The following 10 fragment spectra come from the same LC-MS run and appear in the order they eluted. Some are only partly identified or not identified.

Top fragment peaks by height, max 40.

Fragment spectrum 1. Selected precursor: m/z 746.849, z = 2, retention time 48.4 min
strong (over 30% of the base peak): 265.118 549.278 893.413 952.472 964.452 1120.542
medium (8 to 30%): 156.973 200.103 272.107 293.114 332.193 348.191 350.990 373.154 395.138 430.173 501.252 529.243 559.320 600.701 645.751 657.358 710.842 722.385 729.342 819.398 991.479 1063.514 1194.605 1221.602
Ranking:
1. C[Propionamide]PTGVATQDPNYR - 0.75
Assignments:
y4: 549.278
y7: 893.413
y8: 964.452
y9: 1063.514
y10: 1120.542
y11: 1221.602
b2: 272.107
b3: 373.154
b4: 430.173
b5: 529.243
a5: 501.252

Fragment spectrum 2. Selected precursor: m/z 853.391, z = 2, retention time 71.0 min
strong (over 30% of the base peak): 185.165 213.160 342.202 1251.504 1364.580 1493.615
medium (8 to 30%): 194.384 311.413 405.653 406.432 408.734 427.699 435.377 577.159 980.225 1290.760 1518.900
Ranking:
1. VIELEEEERTSD[Carbamidomethyl]AE - 0.10
2. VIELEE[Carbamidomethyl]EERTSDAE - 0.05
3. VIELEEE[Carbamidomethyl]ERTSDAE - 0.05
4. VIELEEEE[Carbamidomethyl]RTSDAE - 0.05
Assignments for the first candidate:
y10: 1251.504
y11: 1364.580
y12: 1493.615
b2: 213.160
b3: 342.202
a2: 185.165

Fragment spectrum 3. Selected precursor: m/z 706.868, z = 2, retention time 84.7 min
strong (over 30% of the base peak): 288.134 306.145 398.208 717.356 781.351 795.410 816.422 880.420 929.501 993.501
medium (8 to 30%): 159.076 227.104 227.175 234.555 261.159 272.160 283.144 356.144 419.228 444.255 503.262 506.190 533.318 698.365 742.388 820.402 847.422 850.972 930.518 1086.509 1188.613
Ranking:
1. ASFLLVGQTNSM[Oxidation]K at M+1 - 0.90
Theoretical neutral mass: 1410.7177 Da
Assignments:
y7: 781.351
y8: 880.420
y9: 993.501
b2: 159.076
b3: 306.145
b4: 419.228
y7-CH4SO: 717.356
y8-CH4SO: 816.422
y9-CH4SO: 929.501
b3-H2O: 288.134
LL internal: 227.175
FL internal: 261.159

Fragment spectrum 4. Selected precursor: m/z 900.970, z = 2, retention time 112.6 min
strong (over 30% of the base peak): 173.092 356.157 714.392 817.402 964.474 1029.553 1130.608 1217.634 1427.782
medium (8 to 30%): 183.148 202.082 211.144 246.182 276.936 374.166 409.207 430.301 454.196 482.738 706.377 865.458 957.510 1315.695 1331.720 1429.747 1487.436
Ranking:
1. TASNPLSTQDDVAAALVK - 0.90
Theoretical neutral mass: 1799.9265 Da | Cleavage: one end was not made by the enzyme
Assignments:
y2: 246.182
y4: 430.301
y10: 1029.553
y11: 1130.608
y12: 1217.634
y14: 1427.782
y14++: 714.392
b2: 173.092
b4: 374.166
b4-H2O: 356.157
b5-NH3: 454.196
PL-CO internal: 183.148
SN internal: 202.082
PL internal: 211.144

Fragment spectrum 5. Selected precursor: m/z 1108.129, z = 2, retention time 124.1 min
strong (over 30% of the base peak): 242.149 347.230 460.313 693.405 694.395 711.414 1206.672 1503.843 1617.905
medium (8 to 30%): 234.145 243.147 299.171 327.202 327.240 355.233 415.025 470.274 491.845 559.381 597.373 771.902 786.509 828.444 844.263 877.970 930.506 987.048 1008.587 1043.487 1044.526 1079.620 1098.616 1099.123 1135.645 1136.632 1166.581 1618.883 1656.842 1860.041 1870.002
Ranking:
1. IGAIGGKNPSIAYADGGLVILSK at M+1 - 0.99
Theoretical neutral mass: 2213.2420 Da
Assignments:
y2: 234.145
y3: 347.230
y4: 460.313
y5: 559.381
y8: 786.509
y11: 1135.645
y12: 1206.672
y15: 1503.843
y16: 1617.905
y19: 1860.041
y19++: 930.506
y20++: 987.048
b3: 242.149
b4: 355.233
b7: 597.373
b8: 711.414
b11: 1008.587
b12: 1079.620
b17++: 771.902
b18++: 828.444
b19++: 877.970
b8-H2O: 693.405
b8-NH3: 694.395
a4: 327.240
precursor-H2O++: 1098.616
precursor-NH3++: 1099.123
KN internal: 243.147
GAIG internal: 299.171
GGLV internal: 327.202

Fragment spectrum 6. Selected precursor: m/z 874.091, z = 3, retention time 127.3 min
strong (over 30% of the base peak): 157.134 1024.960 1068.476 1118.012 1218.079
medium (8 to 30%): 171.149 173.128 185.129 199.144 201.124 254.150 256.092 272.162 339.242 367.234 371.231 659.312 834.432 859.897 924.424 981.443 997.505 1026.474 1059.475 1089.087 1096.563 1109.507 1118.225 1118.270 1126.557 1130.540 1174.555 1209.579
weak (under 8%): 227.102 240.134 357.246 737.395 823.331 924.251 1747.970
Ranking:
1. AISIVSSNEGYAWDYVRYPEGSR at M+1 - 0.90
Theoretical neutral mass: 2618.2401 Da
Assignments:
y9: 1126.557
y14++: 859.897
y15++: 924.424
y16++: 981.443
y17++: 1024.960
y18++: 1068.476
y19++: 1118.012
y20++: 1174.555
y21++: 1218.079
b2: 185.129
b3: 272.162
y18-H2O++: 1059.475
y19-NH3++: 1109.507
b3-H2O: 254.150
b4-H2O: 367.234
a2: 157.134
IS-CO internal: 173.128
IS internal: 201.124
PE internal: 227.102

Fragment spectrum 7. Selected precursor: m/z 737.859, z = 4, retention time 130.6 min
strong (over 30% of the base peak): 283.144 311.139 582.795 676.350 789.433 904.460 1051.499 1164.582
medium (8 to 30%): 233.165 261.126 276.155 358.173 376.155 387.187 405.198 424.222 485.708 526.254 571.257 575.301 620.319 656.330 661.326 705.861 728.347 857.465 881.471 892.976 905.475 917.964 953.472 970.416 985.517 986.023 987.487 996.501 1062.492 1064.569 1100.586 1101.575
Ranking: unassigned

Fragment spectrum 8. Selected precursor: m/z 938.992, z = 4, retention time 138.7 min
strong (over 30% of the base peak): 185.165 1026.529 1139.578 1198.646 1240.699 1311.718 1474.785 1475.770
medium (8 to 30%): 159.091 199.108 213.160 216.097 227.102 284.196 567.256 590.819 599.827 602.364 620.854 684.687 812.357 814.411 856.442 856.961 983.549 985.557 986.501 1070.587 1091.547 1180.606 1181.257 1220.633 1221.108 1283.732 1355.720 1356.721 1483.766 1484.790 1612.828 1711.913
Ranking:
1. IVAISDREVSQIYPEPGWVEQDPLELWEAVRK at M+1 - 0.90
Theoretical neutral mass: 3750.9257 Da
Assignments:
y5: 602.364
y10: 1240.699
y10++: 620.854
y11: 1355.720
y12: 1483.766
y13: 1612.828
y14: 1711.913
y14++: 856.442
y17++: 1026.529
y17+++: 684.687
y19++: 1139.578
y20++: 1221.108
y20+++: 814.411
y30+++: 1180.606
b2: 213.160
b3: 284.196
b9: 983.549
b10: 1070.587
b11: 1198.646
b11++: 599.827
b12: 1311.718
b13: 1474.785
b11-H2O++: 590.819
a2: 185.165
a12: 1283.732
PE-CO internal: 199.108
SQ internal: 216.097
PE internal: 227.102
PEPGW internal: 567.256
Imm-W: 159.091
y11 13C: 1356.721

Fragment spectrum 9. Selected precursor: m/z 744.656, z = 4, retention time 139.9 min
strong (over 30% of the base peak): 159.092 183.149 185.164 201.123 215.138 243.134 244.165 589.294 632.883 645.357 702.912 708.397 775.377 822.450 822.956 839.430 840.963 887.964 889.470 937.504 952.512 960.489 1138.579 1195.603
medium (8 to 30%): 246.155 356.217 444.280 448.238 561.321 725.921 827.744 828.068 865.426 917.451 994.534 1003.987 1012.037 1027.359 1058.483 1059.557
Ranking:
1. EKKPLVGVATGLAWTEVGGEIMFIEATK at M+1 - 0.90
Theoretical neutral mass: 2973.5885 Da
Assignments:
y4: 448.238
y5: 561.321
y6: 708.397
y7: 839.430
y8: 952.512
y10: 1138.579
y11: 1195.603
b13++: 632.883
b14++: 725.921
b16++: 840.963
b20++: 1012.037
y11-H2O++: 589.294
EI-CO internal: 215.138
EI internal: 243.134
Imm-W: 159.092

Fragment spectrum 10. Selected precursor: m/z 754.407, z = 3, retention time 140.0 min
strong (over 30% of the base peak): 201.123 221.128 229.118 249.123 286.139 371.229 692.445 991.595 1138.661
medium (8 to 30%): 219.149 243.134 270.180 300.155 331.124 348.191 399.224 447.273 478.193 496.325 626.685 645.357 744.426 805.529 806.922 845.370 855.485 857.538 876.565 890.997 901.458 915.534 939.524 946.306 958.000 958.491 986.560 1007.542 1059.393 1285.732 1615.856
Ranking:
1. VEGIVFSNEFFDALPVHIVK at M+1 - 0.99
Theoretical neutral mass: 2259.1940 Da
Assignments:
y4: 496.325
y6: 692.445
y7: 805.529
y8: 876.565
y9: 991.595
y10: 1138.661
y11: 1285.732
y14: 1615.856
b2: 229.118
b3: 286.139
b4: 399.224
b6: 645.357
y18-H2O++: 1007.542
a2: 201.123
a4: 371.229
GIV internal: 270.180
EGI internal: 300.155
SNE internal: 331.124
LPVH internal: 447.273
FSNE internal: 478.193

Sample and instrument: Taxonomy: Aquifex aeolicus. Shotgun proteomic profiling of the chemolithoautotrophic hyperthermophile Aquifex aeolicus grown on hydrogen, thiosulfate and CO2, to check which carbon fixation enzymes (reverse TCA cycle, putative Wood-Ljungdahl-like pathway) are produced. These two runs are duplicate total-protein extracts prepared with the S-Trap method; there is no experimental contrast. Cells lysed, total soluble and membrane proteins solubilised in 5% SDS, trypsin digested on S-Trap micro columns; nano-LC C18 (EASY-spray) on Q Exactive Plus, top-10 data-dependent acquisition, Proteome Discoverer/Sequest search. The sample: strain: VF5; material: cells; medium: SME mineral medium with H2/CO2 and thiosulfate; time: late exponential phase; extract: soluble fraction. The digesting enzyme was trypsin. Fragmentation type: HCD.